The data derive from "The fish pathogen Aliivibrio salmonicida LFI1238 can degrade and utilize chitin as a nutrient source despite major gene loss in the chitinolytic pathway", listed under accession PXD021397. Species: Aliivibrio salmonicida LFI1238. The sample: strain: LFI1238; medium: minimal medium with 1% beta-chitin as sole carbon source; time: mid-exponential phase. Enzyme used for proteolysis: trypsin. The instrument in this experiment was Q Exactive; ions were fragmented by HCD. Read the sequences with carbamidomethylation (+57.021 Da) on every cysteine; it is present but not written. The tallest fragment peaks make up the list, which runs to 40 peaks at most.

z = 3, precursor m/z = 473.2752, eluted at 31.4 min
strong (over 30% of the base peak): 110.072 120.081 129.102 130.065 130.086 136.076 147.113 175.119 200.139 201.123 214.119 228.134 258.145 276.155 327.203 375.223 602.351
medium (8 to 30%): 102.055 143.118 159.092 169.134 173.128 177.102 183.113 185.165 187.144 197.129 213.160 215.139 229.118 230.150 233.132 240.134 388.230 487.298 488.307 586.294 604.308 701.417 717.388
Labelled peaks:
  147.113 y1 +K
  276.155 y2 +E
  375.223 y3 +V
  488.307 y4 +I
  602.351 y5 +N
  701.417 y6 +V
  230.150 b2 +TK
  604.308 b5 +SWT
  717.388 b6 +L
  129.102 y1-H2O
  130.086 y1-NH3
  258.145 y2-H2O
  586.294 b5-H2O
  327.203 internal LVN
  102.055 Imm-E
Leading candidate: TKSWTLVNIVEK
Confidence in the match: 99%
Mods: none | Formula: C65H108N16O19 | Calculated monoisotopic mass: 1416.7977 Da | Error: +4.3 ppm | Share of listed intensity explained: 45% | Bond coverage: 8 of 11 | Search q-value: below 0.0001 | Taxon: Aliivibrio salmonicida | Observed mass: 1416.804 Da